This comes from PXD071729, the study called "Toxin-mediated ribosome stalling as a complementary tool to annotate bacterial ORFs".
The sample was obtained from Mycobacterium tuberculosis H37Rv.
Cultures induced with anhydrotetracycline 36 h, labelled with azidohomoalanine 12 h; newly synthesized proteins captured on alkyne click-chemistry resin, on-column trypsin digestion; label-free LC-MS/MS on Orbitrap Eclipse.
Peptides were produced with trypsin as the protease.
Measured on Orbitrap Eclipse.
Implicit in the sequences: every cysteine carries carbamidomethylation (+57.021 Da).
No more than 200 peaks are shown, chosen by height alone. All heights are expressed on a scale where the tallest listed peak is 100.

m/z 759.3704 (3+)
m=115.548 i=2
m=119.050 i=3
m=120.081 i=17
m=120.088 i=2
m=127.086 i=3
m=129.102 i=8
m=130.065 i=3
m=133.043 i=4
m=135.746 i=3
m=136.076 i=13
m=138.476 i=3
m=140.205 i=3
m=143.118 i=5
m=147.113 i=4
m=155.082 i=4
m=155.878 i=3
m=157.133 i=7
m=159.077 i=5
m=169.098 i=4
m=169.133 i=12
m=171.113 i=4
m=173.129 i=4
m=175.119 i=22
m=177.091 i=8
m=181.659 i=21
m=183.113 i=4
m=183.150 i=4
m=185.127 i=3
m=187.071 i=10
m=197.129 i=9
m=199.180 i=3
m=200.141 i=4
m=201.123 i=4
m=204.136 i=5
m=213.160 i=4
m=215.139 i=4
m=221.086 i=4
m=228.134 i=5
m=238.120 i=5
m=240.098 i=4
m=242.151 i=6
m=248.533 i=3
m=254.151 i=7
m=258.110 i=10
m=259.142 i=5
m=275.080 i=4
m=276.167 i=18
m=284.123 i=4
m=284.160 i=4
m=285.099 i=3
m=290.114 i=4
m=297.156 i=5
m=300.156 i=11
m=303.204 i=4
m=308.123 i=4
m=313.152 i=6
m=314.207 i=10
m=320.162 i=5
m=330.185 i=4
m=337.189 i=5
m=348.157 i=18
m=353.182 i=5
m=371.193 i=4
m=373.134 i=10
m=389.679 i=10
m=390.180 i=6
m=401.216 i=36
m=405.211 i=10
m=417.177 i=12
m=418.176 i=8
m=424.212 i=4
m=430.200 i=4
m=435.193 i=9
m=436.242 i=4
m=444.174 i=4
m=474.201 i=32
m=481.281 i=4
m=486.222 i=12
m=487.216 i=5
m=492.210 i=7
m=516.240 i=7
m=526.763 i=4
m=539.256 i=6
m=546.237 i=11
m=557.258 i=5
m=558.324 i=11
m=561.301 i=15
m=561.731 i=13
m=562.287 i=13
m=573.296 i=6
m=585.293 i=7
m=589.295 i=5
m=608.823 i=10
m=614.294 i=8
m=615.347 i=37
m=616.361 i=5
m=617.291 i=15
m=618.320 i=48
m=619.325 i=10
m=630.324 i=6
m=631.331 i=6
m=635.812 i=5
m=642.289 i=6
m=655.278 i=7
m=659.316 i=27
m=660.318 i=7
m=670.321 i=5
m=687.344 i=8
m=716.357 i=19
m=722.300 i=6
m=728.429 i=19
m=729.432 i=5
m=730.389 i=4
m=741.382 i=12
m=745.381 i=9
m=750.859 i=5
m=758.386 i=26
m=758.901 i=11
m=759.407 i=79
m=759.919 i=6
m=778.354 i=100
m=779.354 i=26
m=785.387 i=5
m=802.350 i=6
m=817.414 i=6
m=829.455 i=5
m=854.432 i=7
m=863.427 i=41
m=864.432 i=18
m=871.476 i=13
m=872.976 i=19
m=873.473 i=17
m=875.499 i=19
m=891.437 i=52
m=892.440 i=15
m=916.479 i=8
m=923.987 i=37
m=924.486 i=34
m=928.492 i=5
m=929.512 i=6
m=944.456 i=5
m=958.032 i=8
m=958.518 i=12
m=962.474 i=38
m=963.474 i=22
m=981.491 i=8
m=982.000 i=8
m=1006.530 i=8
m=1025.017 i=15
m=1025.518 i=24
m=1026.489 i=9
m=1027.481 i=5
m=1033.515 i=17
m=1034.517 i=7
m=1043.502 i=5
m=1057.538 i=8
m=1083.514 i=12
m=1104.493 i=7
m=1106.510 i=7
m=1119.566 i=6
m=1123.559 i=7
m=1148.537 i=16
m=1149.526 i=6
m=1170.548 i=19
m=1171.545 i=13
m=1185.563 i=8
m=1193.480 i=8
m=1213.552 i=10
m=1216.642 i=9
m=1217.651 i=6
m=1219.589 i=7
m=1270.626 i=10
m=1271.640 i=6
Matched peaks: y1 +R (175.119); y2 +T (276.167); y3 +E (405.211); y5 +GV (561.301); y6 +G (618.320); y7 +C (778.354); y7^2+ (389.679); y8 +I (891.437); y9 +A (962.474); y10 +A (1033.515); y11 +D (1148.537); y12 +A (1219.589); b2 +AW(+31.99) (290.114); b4 +QQ (546.237); b5 +I (659.316); b7 +VL (871.476); b8 +G (928.492); b9 +E (1057.538); y2-17 (259.142); y9-18 (944.456); y15-18^2+ (750.859); b5-17 (642.289); b7-17 (854.432); internal GEA-18 (240.098); internal GEA (258.110); internal CGG (275.080); internal LGE (300.156); internal LGEA (371.193); internal GEAD (373.134); Imm-C(cam) (133.043); y7^2+ isotope (390.180); y6 isotope (619.325); b5 isotope (660.318); y7 isotope (779.354); y8 isotope (892.440); y9 isotope (963.474); y10 isotope (1034.517)
Peptide matches:
- AW(+31.99)QQIVLGEADAAICGGVETR, probability 0.85
- something else, probability 0.15
Precursor error: -0.4 ppm; Cleavages seen: 16 of 20; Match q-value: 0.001; Protein match: 3-oxoacyl-[acyl-carrier-protein] synthase 2 (kasB, P9WQD7); Organism: Mycobacterium tuberculosis; Precursor neutral mass: 2275.089 Da